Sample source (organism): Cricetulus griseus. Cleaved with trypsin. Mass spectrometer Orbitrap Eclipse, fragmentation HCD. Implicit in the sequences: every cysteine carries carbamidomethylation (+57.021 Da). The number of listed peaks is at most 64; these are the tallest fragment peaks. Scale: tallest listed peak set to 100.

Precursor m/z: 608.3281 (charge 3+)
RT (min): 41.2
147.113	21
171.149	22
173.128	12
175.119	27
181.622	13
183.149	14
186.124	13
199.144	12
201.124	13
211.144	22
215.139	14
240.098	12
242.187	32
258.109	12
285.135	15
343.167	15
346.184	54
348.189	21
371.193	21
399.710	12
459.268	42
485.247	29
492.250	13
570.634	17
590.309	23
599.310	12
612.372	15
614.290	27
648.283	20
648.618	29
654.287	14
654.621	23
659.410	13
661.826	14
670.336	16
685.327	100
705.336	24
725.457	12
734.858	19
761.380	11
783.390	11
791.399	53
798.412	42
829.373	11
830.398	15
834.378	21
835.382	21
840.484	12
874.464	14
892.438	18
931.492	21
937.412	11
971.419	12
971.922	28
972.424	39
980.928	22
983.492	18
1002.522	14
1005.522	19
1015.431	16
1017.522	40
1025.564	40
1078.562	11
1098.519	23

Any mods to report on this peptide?
The answer is no.

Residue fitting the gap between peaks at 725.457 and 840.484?
The distance between the peaks is 115.027, which fits the residue mass of aspartate (D), 115.027.

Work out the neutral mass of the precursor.
From (m/z − 1.00728) × 3 we get 1821.962 Da.

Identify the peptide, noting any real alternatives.
- LKLEQIDGQIAEHNSK (prob. 99%)

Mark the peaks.
y1	147.11
b2	242.19
y6 2+	343.17
y3	348.19
internal-LEQ	371.19
y7 2+	399.71
y4	485.25
y9 2+	492.25
y15 3+	570.63
b5	612.37
y5	614.29
y12-NH3 2+	661.83
y12 2+	670.34
y6	685.33
b6	725.46
y13 2+	734.86
y14 2+	791.40
y7	798.41
b7	840.48
y9	983.49
b9	1025.56
y10	1098.52
Likely interfering peptide: KLTDTSKDEENHEESESLQEDMLGNR (5+), giving y1 175.12, y3 346.18, y4 459.27, y5 590.31, y6 705.34, y7 834.38